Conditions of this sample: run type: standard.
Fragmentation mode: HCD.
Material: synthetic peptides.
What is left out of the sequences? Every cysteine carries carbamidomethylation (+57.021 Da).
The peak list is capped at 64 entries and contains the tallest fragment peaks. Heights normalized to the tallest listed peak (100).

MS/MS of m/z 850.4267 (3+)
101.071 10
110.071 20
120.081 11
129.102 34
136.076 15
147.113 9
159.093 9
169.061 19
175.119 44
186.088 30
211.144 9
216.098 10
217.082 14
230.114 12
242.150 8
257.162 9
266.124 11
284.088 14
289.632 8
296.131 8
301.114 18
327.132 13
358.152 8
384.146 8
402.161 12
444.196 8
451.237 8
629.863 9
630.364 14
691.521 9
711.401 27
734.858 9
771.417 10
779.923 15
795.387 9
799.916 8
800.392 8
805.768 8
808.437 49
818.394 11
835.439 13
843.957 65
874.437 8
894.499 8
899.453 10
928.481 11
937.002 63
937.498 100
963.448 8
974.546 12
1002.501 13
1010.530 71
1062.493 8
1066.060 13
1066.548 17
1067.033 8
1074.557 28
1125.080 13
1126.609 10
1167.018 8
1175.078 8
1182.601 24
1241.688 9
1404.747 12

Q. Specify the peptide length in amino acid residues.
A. 23 residues long.

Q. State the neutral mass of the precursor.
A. That works out to 2548.258 Da: (m/z − 1.00728) × 3.

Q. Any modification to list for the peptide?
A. No.

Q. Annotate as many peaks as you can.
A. y1 +R = 175.12, y9 = 974.55, y12++ +GAR = 629.86, y13++ +Y = 711.40, y14++ +H = 779.92, y15++ +G = 808.44, y16++ +A = 843.96, y17++ +W = 937.00, y18++ +F = 1010.53, y19++ +Q = 1074.56, y20++ +T = 1125.08, y21++ +D = 1182.60, b2 +GQ = 186.09, b3 +D = 301.11, b4 +T = 402.16, y2-NH3 = 257.16, y12-NH3 = 1241.69, y13-NH3 = 1404.75, y14-NH3++ = 771.42, y15-NH3++ = 799.92, y16-NH3++ = 835.44, y17-NH3++ = 928.48, y19-NH3++ = 1066.06, b2-NH3 = 169.06, b3-NH3 = 284.09, b4-H2O = 384.15, internal-TN = 216.10, internal-DT = 217.08, internal-TQ = 230.11, internal-AGH = 266.12, internal-GHY = 358.15, imm. Q = 101.07, imm. H = 110.07, imm. F = 120.08, imm. Y = 136.08, imm. W = 159.09, y12++ isotope = 630.36, y17++ isotope = 937.50

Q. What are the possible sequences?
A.
1. GQDTQFWAGHYGARVTNSSVIVR, 0.99

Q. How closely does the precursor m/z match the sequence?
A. The mass error is +0.5 ppm, as the calculated m/z is 850.4263.

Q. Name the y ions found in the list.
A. y1, y9, y12, y13, y14, y15, y16, y17, y18, y19, y20 and y21.

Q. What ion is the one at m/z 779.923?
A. That peak, m/z 779.923, is y14++: the last 14 residues (HYGARVTNSSVIVR), charge 2+.